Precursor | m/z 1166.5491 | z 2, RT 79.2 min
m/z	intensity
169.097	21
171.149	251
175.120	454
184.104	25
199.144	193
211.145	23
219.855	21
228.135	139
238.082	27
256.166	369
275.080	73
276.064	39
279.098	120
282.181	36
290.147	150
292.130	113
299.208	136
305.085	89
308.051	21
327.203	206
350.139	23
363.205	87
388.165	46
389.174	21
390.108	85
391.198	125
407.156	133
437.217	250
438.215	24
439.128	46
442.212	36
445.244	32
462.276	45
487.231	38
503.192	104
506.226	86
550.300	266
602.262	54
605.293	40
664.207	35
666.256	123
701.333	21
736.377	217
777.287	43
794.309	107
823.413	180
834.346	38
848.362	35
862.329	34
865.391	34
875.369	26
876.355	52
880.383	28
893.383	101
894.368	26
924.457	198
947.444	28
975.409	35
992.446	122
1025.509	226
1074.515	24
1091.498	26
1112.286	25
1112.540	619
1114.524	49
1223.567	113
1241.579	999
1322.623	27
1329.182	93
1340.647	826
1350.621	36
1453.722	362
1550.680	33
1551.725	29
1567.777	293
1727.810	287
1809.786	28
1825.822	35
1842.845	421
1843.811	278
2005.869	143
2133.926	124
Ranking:
* VVGAYDC(+57.02)NLVESTTSWLFDR (confidence 99%)
Elemental formula: C103H154N26O34S | Calculated mass: 2331.0841 Da | Matched intensity: 81% | Bonds covered: 18 of 19 | Protein: Curved DNA-binding protein (SMACR_01860, A0A8S8ZYR5) | Organism: Sordaria macrospora | Measured neutral mass: 2331.084 Da
Assignments: 171.149 (a2), 175.120 (y1), 199.144 (b2), 228.135 (int. NL), 256.166 (b3), 275.080 (int. C(+57.02)N), 276.064 (int. DC(+57.02)), 279.098 (int. YD), 290.147 (y2), 292.130 (int. GAY), 299.208 (a4), 327.203 (b4), 388.165 (int. C(+57.02)NL), 390.108 (int. DC(+57.02)N), 391.198 (int. VGAY), 407.156 (int. GAYD), 437.217 (y3), 439.128 (int. YDC(+57.02)), 487.231 (int. C(+57.02)NLV), 503.192 (int. DC(+57.02)NL), 550.300 (y4), 605.293 (b6), 736.377 (y5), 823.413 (y6), 862.329 (b8-NH3), 924.457 (y7), 975.409 (b9-NH3), 992.446 (b9), 1025.509 (y8), 1112.540 (y9), 1223.567 (y10-H2O), 1241.579 (y10), 1322.623 (y11-H2O), 1340.647 (y11), 1453.722 (y12), 1567.777 (y13), 1727.810 (y14), 1825.822 (y15-NH3), 1842.845 (y15), 2005.869 (y16), 2133.926 (y18)

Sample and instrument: The sample was obtained from Sordaria macrospora. Mycelium (liquid SWG, 4 days) or ascospores (solid SWG, 9-12 days) ground in liquid nitrogen, lysed; 12% SDS-PAGE lanes cut into 6 slices, in-gel digestion, C18 STAGE tips; nanoLC C18 on Q Exactive HF, data-dependent top-10 HCD. Conditions of this sample: genotype: wild type; medium: SWG medium. The proteins had been digested by trypsin. Spectra from Q Exactive HF, fragmentation method HCD.